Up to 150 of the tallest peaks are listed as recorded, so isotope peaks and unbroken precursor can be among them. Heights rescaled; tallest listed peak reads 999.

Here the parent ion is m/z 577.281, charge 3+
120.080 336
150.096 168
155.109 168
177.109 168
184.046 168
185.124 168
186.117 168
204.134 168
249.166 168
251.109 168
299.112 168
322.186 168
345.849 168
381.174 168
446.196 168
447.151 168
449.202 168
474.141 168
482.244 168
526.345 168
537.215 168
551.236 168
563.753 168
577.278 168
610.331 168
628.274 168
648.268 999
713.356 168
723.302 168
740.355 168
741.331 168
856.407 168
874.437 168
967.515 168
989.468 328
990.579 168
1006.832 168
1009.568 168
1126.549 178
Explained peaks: 648.268 (y5+) | 120.080 (imm(F)) | 989.468 (y8+) | 1126.549 (y9+) | 381.174 (y6++) | 446.196 (y3-H2O+) | 447.151 (y3-NH3+) | 551.236 (y4+) | 563.753 (y9++) | 577.278 (parent+++) | 713.356 (a6+) | 741.331 (b6+) | 856.407 (b7+) | 874.437 (y7+)
Candidate: IDFDLHDLIPSC[Carbamidomethyl]ER
Confidence: 0.90
Mods: carbamidomethylation on C12; Elemental formula: C75H116N20O25S; Calculated mass: 1728.8141 Da; Cleavages seen: 6 of 13; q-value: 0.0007

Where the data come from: Digestion was done with trypsin.